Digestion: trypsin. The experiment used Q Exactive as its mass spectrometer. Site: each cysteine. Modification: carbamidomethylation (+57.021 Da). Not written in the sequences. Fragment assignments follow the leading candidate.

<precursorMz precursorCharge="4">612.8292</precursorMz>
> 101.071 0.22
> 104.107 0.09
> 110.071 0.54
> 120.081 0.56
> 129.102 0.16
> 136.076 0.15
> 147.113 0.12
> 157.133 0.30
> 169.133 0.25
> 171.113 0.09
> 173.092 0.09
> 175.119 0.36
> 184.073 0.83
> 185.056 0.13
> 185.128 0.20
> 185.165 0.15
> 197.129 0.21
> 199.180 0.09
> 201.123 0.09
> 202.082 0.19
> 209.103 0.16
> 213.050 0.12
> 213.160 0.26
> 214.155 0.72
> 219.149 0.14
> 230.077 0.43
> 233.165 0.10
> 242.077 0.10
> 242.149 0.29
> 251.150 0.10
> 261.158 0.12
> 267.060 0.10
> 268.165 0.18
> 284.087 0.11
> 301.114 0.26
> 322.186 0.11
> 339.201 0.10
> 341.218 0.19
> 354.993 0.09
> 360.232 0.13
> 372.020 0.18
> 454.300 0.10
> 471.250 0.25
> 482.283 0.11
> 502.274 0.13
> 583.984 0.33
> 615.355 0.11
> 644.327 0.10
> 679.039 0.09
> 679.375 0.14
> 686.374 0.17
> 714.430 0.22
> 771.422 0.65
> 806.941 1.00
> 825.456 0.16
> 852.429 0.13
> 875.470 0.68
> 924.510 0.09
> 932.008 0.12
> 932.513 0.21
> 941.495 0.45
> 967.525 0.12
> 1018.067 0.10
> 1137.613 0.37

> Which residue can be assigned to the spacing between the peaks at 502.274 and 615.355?
A gap of 113.081 fits leucine or isoleucine (L/I), residue mass 113.084.

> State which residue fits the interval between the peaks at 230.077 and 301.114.
The residue mass of alanine (A) is 71.037, which matches the gap of 71.037.

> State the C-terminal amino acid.
Arginine (R).

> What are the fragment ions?
175.119,y1
502.274,y5
615.355,y6
686.374,y13++
771.422,y15++
806.941,y16++
875.470,y17++
583.984,y17+++
932.008,y18++
967.525,y19++
1018.067,y20++
679.039,y20+++
230.077,b2
301.114,b3
213.050,b2-NH3
284.087,b3-NH3
852.429,b17-NH3++
202.082,a2
157.133,internal-AL-CO
171.113,internal-GL
173.092,internal-TA
185.128,internal-AL
209.103,internal-HA
242.149,internal-AGL
251.150,internal-IH
322.186,internal-AIH
110.071,immonium H
679.375,y20+++ isotope
932.513,y18++ isotope

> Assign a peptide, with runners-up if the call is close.
NDALTAIHAGLTAARDEILAANAR
ID confidence: 99%

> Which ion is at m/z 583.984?
m/z 583.984 is y17+++: the last 17 residues (HAGLTAARDEILAANAR), charge 3+.

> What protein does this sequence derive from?
glutamate-5-semialdehyde dehydrogenase (pro-3, Q1K6U2), residues 31 to 54.